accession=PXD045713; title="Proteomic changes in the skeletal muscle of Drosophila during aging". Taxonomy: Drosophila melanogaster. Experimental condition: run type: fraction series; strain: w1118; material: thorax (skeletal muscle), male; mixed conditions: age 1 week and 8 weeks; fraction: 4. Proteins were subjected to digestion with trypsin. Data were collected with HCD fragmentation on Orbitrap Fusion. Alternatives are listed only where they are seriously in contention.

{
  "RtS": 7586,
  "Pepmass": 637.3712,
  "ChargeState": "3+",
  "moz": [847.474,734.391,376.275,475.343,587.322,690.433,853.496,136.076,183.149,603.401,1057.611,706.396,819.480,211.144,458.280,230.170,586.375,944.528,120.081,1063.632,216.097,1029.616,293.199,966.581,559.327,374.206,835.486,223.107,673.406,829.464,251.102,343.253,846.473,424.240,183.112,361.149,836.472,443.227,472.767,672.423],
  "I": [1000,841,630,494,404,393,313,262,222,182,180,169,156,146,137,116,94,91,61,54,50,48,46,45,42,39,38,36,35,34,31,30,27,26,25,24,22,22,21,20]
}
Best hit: (tmt)-LDEFLPIYSQVK(tmt)
Assignment confidence: confident, 99%
Elemental formula: C85[13C]8H146N16[15N]2O24
Theoretical neutral mass: 1909.0966 Da
Mass error: -2.5 ppm
Bond coverage: 11 of 11
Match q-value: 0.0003
Order taken from the database: none
What each peak is:
* 120.081 = F immonium
* 136.076 = Y immonium
* 183.149 = internal-LP-28
* 211.144 = internal-LP
* 216.097 = internal-SQ
* 223.107 = internal-YS-28
* 230.170 = intact tag
* 251.102 = internal-YS
* 343.253 = b1
* 374.206 = internal-PIY
* 376.275 = y1
* 458.280 = b2
* 475.343 = y2
* 559.327 = a3
* 586.375 = y3-17
* 587.322 = b3
* 603.401 = y3
* 672.423 = y4-18
* 673.406 = y4-17
* 690.433 = y4
* 706.396 = a4
* 734.391 = b4
* 819.480 = a5
* 829.464 = b5-18
* 835.486 = y5-18
* 836.472 = y5-17
* 847.474 = b5
* 853.496 = y5
* 944.528 = b6
* 966.581 = y6
* 1029.616 = a7
* 1057.611 = b7
* 1063.632 = y7